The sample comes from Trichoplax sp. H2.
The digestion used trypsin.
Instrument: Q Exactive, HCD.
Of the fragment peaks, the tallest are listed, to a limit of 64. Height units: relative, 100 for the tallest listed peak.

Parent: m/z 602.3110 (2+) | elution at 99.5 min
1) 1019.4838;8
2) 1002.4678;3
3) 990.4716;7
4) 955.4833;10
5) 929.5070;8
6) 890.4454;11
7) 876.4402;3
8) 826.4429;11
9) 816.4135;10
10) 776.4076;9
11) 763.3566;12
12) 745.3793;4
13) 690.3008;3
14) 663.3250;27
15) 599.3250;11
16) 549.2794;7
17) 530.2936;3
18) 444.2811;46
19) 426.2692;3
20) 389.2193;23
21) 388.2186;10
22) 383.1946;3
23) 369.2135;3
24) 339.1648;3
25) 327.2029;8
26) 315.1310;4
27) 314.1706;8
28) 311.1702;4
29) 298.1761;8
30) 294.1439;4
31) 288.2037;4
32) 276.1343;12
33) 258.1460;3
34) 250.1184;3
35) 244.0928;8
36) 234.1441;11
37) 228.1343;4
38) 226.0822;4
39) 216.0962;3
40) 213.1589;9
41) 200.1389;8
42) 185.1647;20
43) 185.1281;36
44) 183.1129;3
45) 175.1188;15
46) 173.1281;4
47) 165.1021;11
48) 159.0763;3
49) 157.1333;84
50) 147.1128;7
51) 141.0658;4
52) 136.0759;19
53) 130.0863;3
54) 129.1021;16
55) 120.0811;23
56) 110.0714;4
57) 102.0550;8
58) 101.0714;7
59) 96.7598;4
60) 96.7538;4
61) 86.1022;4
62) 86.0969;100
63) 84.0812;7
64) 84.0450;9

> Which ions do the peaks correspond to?
y1 175.1188
y2 288.2037
y4 549.2794
y5 663.3250
y6 776.4076
y7 890.4454
y8 1019.4838
b2 185.1281
b3 314.1706
y5-CH4SO 599.3250
y8-NH3 1002.4678
a2 157.1333
NI-CO internal 200.1389
EN-CO internal 216.0962
EN-H2O internal 226.0822
NI internal 228.1343
EN internal 244.0928
imm E-H2O 84.0450
imm L/I 86.0969
imm E 102.0550

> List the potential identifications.
AIENINNM[+15.9949]LR
Confidence in the match: 99%

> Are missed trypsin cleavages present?
Missed cleavages: none.

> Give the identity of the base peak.
m/z 86.0969 is labelled imm L/I, which refers to the immonium ion of leucine or isoleucine.

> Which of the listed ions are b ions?
b2 and b3.